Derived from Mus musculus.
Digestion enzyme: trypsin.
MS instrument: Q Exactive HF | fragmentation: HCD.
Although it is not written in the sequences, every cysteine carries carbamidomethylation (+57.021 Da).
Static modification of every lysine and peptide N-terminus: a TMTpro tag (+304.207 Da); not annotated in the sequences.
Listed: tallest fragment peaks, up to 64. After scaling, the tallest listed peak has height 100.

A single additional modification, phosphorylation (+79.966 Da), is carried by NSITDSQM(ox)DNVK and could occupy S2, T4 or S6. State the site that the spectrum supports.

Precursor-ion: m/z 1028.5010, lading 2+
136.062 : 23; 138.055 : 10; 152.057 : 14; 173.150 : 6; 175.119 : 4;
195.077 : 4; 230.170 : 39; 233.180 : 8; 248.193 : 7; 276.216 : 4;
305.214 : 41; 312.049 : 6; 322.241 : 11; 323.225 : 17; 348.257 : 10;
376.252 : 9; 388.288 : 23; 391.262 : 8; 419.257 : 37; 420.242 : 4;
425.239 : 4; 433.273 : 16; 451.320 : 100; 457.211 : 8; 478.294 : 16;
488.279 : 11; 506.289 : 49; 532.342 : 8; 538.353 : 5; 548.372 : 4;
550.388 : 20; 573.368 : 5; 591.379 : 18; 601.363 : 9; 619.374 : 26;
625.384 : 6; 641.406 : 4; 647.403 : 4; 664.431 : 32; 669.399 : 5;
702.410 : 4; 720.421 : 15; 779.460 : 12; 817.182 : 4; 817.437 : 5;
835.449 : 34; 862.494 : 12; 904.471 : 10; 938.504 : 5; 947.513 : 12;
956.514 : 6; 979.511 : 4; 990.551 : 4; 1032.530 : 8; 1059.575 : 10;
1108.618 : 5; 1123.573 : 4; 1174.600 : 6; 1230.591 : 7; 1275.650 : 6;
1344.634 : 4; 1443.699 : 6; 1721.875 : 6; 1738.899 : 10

Supporting ion data: b4 at 720.421 and b5 at 835.449. Fit: S6, not T4. b2 at 506.289, b3 at 619.374 and b5 at 835.449 can be matched with the modification on S6, but not with it on S2. NSITDS(ph)QM(ox)DNVK, modified at S6.

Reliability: 99%
Ion assignments:
y1	451.32
y2	550.39
y3	664.43
y4	779.46
b1	419.26
b2	506.29
b3	619.37
b4	720.42
b5	835.45
y3-NH3	647.40
y5-CH4SO	862.49
y6-CH4SO	990.55
y7-H3PO4	1123.57
b2-H2O	488.28
b3-H2O	601.36
b4-H2O	702.41
b5-H2O	817.44
b6-H3PO4	904.47
b7-H3PO4	1032.53
a1	391.26
a2	478.29
a3	591.38
precursor-H3PO4^2+	979.51
tag ion	305.21